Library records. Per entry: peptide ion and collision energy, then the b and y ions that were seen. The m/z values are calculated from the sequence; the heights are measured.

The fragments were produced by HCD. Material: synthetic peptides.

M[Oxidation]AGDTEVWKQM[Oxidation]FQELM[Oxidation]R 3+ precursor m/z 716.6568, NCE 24
175.119 69 y1
219.080 552 b2
276.101 69 b3
391.128 241 b4
435.238 69 y3
492.176 69 b5
557.755 69 y8²⁺
564.281 138 y4
621.218 69 b6
621.802 276 y9²⁺
655.281 34 b11²⁺
692.340 138 y5
714.842 517 y10²⁺
720.287 103 b7
764.376 345 y11²⁺
828.897 241 y12²⁺
839.408 138 y6
879.421 448 y13²⁺
906.366 34 b8
936.935 207 y14²⁺
965.445 1000 y15²⁺
986.443 69 y7
1000.964 345 y16²⁺
1114.502 103 y8

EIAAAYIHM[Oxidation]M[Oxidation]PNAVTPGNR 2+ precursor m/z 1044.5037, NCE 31
175.119 158 y1
243.134 105 b2
314.171 211 b3
385.208 263 b4
443.236 1000 y4
456.245 342 b5
544.284 658 y5
619.309 500 b6
643.352 158 y6
678.811 316 y12²⁺
714.389 158 y7
732.393 184 b7
735.353 105 y13²⁺
816.885 132 y14²⁺
852.403 132 y15²⁺
869.452 342 b8
887.922 53 y16²⁺
923.440 158 y17²⁺
925.485 921 y9
1016.487 132 b9
1072.520 290 y10
1163.522 105 b10
1219.556 184 y11
1356.615 237 y12
1469.699 132 y13

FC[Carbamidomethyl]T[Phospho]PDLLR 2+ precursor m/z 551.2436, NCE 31
175.119 140 y1
288.203 70 y2
307.187 280 y5²⁺
308.106 240 b2
401.287 220 y3
477.709 110 y7²⁺
489.120 80 b3
516.314 140 y4
613.367 1000 y5
794.381 50 y6
954.411 40 y7

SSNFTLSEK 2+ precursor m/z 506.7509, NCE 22
147.113 70 y1
175.071 550 b2
276.155 60 y2
289.114 120 b3
363.187 270 y3
419.719 300 y7²⁺
436.183 150 b4
463.235 120 y8²⁺
476.271 210 y4
537.230 40 b5
577.319 680 y5
650.314 30 b6
724.388 640 y6
838.430 1000 y7
925.463 80 y8